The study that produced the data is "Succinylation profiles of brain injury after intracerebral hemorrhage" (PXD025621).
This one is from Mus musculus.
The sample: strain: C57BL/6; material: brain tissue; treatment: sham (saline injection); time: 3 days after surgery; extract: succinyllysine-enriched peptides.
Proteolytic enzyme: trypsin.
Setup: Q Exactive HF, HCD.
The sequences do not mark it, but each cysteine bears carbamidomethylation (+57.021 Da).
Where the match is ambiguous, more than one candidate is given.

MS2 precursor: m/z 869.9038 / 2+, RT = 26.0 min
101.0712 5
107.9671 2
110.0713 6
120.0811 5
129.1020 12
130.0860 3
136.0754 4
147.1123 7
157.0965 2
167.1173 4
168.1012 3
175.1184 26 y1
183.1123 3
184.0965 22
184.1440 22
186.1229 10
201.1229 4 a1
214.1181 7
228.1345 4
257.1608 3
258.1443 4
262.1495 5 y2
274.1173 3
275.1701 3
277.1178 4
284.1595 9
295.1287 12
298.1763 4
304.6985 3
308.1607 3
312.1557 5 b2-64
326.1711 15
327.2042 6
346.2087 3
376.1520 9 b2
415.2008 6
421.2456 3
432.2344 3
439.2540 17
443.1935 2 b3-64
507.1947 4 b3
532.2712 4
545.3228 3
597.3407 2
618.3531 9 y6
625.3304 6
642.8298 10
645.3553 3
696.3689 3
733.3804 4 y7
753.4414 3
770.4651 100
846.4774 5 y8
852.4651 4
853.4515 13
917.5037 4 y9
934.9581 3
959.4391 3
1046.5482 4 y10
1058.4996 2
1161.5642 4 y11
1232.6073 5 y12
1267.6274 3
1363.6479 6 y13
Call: K[Succinyl]M[Oxidation]MADEALDSGLVSR
Match confidence: 99%
Formula: C70H119N19O28S2 | Mass error: +1.0 ppm | Share of listed intensity explained: 20% | Source protein: Delta(3,5)-Delta(2,4)-dienoyl-CoA isomerase, mitochondrial (Ech1, O35459) | Position in protein: 230-244 | Species: Mus musculus | Observed mass: 1737.793 Da | Residues whose order the peaks leave open: K1-M2, S10-V13